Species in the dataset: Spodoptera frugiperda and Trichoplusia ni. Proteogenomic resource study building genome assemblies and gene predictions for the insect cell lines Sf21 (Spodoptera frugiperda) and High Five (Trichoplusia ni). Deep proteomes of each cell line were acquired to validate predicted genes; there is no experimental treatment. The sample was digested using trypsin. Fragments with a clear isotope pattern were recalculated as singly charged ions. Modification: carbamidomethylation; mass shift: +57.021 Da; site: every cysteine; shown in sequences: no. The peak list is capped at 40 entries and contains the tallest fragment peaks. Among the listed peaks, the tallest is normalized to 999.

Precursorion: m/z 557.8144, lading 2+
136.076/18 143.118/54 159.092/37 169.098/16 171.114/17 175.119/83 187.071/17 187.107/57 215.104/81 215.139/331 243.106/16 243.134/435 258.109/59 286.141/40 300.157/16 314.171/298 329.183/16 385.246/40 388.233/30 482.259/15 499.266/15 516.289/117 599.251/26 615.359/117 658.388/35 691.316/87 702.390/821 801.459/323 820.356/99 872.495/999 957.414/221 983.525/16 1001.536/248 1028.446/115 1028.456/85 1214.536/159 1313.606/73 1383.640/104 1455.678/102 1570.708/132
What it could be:
- IEAVSVQNVR (confident, 99%)
Elemental formula: C47H83N15O16; Precursor error: +0.0 ppm; Explained intensity: 72%; Backbone bonds with an ion: 8 of 9; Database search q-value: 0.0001; Taxon: Trichoplusia ni; Measured neutral mass: 1113.614 Da; Residues whose order the peaks leave open: N8-V9
Assigned peaks: 143.118 AV-CO internal, 169.098 VS-H2O internal, 171.114 AV internal, 175.119 y_1, 187.107 VS internal, 215.139 a_2, 243.134 b_2, 300.157 EAV internal, 314.171 b_3, 388.233 y_3, 482.259 b_5-H2O, 499.266 y_4-NH3, 516.289 y_4, 615.359 y_5, 702.390 y_6, 801.459 y_7, 872.495 y_8, 983.525 y_9-H2O, 1001.536 y_9